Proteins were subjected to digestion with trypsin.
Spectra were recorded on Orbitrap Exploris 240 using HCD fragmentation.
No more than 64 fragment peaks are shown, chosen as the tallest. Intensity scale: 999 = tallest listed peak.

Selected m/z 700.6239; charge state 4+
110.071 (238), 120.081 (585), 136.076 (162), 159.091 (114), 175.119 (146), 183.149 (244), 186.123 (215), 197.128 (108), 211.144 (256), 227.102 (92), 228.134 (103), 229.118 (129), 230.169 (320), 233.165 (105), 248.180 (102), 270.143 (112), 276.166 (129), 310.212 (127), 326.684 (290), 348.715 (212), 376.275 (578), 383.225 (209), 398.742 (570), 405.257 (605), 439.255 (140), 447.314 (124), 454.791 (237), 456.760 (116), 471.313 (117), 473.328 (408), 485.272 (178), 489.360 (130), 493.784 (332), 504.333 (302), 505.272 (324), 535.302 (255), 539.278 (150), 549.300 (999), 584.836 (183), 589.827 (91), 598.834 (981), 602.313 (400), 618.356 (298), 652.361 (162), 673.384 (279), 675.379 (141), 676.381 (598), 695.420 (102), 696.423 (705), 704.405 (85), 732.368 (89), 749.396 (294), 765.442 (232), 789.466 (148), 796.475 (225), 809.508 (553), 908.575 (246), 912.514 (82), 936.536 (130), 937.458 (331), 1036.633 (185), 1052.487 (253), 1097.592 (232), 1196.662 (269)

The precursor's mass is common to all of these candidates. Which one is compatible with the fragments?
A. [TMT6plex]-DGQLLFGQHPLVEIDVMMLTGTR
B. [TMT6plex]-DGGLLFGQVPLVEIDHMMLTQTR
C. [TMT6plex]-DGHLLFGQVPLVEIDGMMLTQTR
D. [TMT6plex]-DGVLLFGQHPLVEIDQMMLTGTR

C
Number of matched b and y ions: 2 for A, 5 for B, 20 for C and 6 for D.

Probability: 99%
Fragment matches: imm(H) = 110.071, imm(F) = 120.081, y1 = 175.119, int PL-28 = 183.149, int VP = 197.128, int PL = 211.144, int QV = 228.134, int VE = 229.118, tag ion = 230.169, b3^2 = 270.143, y2 = 276.166, int VPL = 310.212, b4^2 = 326.684, b5^2 = 383.225, int PLVE = 439.255, b6^2 = 456.760, b7^2 = 485.272, y4 = 505.272, b3 = 539.278, b8^2 = 549.300, b9-18^2 = 589.827, b9^2 = 598.834, y5 = 618.356, b4 = 652.361, y6-17 = 732.368, y6 = 749.396, b5 = 765.442, b6 = 912.514, y8 = 937.458, y9 = 1052.487, b8 = 1097.592, b9 = 1196.662